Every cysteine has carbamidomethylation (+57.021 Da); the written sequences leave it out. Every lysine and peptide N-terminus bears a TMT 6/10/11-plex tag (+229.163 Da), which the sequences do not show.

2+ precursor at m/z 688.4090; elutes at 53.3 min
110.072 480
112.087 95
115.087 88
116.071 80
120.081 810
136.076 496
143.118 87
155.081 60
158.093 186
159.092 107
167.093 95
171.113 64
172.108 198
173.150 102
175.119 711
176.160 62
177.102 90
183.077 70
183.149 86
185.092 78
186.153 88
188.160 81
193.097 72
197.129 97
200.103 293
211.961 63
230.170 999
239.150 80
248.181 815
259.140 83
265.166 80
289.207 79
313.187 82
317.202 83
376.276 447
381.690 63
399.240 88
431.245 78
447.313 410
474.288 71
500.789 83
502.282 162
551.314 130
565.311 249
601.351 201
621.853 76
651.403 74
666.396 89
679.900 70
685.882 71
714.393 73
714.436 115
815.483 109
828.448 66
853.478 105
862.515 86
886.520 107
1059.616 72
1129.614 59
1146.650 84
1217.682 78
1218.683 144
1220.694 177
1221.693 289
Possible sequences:
- SNAVLTALTTR, probability 99%
Theoretical neutral mass: 1374.8034 Da
Error: +0.1 ppm
Matched intensity: 29%
Bond coverage: 8 of 10
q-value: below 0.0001
From protein: ATP-binding region, ATPase-like (SEM0037, Q79N42)
Protein's organism: Synechococcus elongatus
Neutral mass: 1374.803 Da
Residues whose order the peaks leave open: L8-T10
Matched peaks:
112.087	imm(R-NH3)
158.093	y(1)-NH3
175.119	y(1)
230.170	cleaved tag
259.140	y(2)-NH3
289.207	a(1)
317.202	b(1)
431.245	b(2)
474.288	a(3)
502.282	b(3)
601.351	b(4)
679.900	prec-NH3^2
714.436	b(5)
815.483	b(6)
886.520	b(7)
1059.616	y(10)

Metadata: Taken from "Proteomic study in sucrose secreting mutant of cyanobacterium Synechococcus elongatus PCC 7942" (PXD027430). Organism: Synechococcus elongatus PCC 7942 = FACHB-805. Sample conditions: strain: PCC 7942. Proteins were proteolysed with trypsin. What were the spectra measured on? Q Exactive HF.